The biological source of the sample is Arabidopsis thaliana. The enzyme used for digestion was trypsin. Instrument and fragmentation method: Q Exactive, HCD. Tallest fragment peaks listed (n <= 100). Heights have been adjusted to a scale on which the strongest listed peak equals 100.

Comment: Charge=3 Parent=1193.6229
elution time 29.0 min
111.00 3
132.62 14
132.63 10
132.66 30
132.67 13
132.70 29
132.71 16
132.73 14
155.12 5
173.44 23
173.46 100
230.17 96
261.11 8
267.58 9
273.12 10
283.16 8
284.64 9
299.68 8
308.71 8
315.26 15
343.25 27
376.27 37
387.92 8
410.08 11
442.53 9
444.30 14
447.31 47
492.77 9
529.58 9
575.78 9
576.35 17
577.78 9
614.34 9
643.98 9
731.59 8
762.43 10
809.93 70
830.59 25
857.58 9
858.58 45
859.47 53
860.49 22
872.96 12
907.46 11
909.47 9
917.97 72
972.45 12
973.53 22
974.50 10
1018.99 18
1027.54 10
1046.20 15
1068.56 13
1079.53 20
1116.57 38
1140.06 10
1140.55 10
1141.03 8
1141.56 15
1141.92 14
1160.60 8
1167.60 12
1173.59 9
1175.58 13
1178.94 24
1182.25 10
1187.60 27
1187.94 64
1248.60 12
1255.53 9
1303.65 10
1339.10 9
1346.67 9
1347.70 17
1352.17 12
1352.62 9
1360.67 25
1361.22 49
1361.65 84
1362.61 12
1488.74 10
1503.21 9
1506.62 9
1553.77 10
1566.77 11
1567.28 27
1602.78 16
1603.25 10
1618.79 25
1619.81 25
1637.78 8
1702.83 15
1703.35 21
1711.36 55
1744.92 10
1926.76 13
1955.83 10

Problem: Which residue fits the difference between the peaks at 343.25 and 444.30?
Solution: The spacing of 101.05 matches threonine (T), whose residue mass is 101.05.

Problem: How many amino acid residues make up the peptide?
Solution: Its length is 25 residues.

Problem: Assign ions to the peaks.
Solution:
tag ion: 230.17
a1: 315.26
b1: 343.25
y1: 376.27
b2: 444.30
y2: 447.31
y3: 576.35
y4: 762.43
y11 2+: 809.93
a4: 830.59
b4: 858.58
y5: 859.47
b12 2+: 872.96
y13 2+: 917.97
y6: 973.53
y15 2+: 1018.99
y24 3+: 1079.53
b16 2+: 1116.57
y17 2+: 1140.06
b17 2+: 1173.59
precursor-H2O 3+: 1187.60
precursor-NH3 3+: 1187.94
b19 2+: 1303.65
y9: 1347.70
b20-NH3 2+: 1352.17
y21-NH3 2+: 1352.62
b20 2+: 1360.67
b23 2+: 1566.77
b23 2+ M+1: 1567.28
y24 2+: 1618.79
b12: 1744.92

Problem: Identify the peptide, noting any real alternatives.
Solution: [TMT6plex]-ITGK[TMT6plex]PESEIESDTDRDNFLNPWEAK[TMT6plex]
Reliability: almost certain, 99%